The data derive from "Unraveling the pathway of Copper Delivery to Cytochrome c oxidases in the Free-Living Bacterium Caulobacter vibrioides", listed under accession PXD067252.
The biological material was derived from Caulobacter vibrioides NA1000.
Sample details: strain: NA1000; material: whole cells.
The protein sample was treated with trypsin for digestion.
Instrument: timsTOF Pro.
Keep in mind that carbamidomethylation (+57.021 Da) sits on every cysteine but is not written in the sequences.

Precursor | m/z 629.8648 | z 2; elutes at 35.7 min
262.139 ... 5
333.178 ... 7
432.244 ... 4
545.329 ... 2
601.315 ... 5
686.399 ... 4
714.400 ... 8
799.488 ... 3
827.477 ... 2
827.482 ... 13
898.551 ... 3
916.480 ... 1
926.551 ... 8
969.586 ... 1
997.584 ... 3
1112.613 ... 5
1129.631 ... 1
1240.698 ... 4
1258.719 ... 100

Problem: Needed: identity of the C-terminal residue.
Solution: K, lysine.

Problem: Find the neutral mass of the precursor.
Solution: With 1.00728 as the proton mass, (m/z − 1.00728) × 2 = 1257.715 Da.

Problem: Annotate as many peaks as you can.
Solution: 262.14 (y2), 333.18 (y3), 432.24 (y4), 545.33 (y5), 601.32 (b5), 714.40 (b6), 827.48 (b7), 926.55 (b8), 997.58 (b9), 1112.61 (b10), 686.40 (a6), 799.49 (a7), 898.55 (a8), 969.59 (a9), 1258.72 (precursor)

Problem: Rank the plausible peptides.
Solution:
1. RLEAMLLVADK, 99%

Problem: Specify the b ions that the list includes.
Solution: b5, b6, b7, b8, b9 and b10.

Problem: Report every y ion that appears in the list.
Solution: y2, y3, y4 and y5.

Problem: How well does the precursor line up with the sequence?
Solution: The m/z should be 629.8630 in theory, so the error is +2.8 ppm.

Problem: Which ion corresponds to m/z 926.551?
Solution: The ion b8 gives the peak at m/z 926.551; it corresponds to the first 8 residues (RLEAMLLV), charge 1+.